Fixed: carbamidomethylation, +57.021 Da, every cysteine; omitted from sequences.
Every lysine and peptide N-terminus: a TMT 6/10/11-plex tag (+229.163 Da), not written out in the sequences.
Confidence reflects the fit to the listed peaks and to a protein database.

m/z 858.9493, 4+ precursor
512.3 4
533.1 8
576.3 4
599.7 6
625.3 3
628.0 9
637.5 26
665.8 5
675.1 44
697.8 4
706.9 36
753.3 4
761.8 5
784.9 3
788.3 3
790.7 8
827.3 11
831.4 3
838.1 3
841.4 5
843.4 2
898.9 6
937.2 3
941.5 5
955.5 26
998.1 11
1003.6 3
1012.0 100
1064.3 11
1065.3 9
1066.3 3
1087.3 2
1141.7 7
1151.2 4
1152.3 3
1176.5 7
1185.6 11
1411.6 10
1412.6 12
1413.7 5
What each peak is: 512.3: y4, 625.3: y5, 753.3: y6, 1064.3: y9, 576.3: y10++, 1411.6: y12, 628.0: y16+++, 841.4: b12++, 1012.0: b15++, 675.1: b15+++, 1141.7: b17++, 1065.3: y9 iso1
Best hit: RPEIPTEQSREENLIPYSPDVQIHAER
How sure: probable
Calculated monoisotopic mass: 3431.7636 Da; Share of listed intensity explained: 49%; Organism: Homo sapiens

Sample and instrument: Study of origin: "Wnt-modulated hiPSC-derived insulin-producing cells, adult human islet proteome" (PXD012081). Species of origin: Homo sapiens. Experimental condition: run type: fraction series; material: hiPSC-derived pancreatic endocrine cells and adult pancreatic islets (mixed in TMT pool); extract: basic pH reversed-phase peptide fraction. Protease for the digest: trypsin. These are CID spectra acquired on Orbitrap Fusion. Fragment masses are of low resolution, good to about 0.5 m/z.